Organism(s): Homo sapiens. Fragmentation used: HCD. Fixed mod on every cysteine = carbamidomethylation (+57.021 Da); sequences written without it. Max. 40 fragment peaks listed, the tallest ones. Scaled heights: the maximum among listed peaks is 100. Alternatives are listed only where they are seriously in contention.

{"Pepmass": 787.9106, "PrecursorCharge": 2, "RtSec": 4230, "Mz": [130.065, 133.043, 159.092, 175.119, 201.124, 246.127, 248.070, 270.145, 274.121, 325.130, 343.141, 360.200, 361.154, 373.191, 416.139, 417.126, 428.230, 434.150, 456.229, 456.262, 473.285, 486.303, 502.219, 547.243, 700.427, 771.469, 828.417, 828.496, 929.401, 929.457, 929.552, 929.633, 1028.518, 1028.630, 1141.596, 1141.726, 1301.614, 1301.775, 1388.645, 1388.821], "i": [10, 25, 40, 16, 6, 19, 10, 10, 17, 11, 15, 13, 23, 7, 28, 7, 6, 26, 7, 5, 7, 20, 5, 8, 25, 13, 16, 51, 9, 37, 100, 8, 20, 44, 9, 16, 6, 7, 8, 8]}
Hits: {"WSCLVTGAGGLLGQR": "90%"}
Mods: only the fixed ones
Calculated mass: 1573.8035 Da
Precursor mass error: +2.0 ppm
Intensity explained: 32%
Bond coverage: 5 of 14
Source protein: 3 beta-hydroxysteroid dehydrogenase/Delta 5-->4-isomerase type 2 (HSD3B2, P26439)
Protein's organism: Homo sapiens
Peak assignments:
mz,ion
133.043,imm(C(cam))
159.092,imm(W)
175.119,y1
246.127,a2
274.121,b2
360.200,y3
361.154,internal-SCL
373.191,internal-CLV
416.139,b3-H2O
434.150,b3
456.262,y4-NH3
473.285,y4